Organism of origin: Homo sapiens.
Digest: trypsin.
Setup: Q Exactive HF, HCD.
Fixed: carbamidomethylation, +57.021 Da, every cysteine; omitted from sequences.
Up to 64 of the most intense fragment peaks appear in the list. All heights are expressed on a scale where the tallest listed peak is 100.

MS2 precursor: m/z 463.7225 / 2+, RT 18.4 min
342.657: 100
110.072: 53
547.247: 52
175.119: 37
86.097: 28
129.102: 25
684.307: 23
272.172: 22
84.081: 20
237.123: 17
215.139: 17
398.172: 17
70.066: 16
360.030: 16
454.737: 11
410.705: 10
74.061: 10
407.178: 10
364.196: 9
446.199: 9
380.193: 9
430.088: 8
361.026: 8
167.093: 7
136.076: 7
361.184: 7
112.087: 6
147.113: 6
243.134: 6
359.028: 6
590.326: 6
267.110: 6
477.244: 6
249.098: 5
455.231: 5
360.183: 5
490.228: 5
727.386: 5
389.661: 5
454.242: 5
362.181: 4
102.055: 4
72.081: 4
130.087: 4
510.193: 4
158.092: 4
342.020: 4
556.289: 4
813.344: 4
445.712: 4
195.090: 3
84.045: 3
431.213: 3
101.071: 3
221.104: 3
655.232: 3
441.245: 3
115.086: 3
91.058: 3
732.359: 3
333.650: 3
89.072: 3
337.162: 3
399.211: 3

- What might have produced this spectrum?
  LEHGEADR (0.99)

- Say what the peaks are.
  84.05 (imm E-H2O); 86.10 (imm L/I); 102.06 (imm E); 110.07 (imm H); 112.09 (imm R-NH3); 158.09 (y1-NH3); 167.09 (int HG-CO); 175.12 (y1); 195.09 (int HG); 215.14 (a2); 243.13 (b2); 249.10 (int EH-H2O); 267.11 (int EH); 333.65 (y6-H2O^2); 342.66 (y6^2); 361.18 (y3); 362.18 (b3-H2O); 380.19 (b3); 398.17 (y7-H2O^2); 407.18 (y7^2); 490.23 (y4); 547.25 (y5); 684.31 (y6); 813.34 (y7)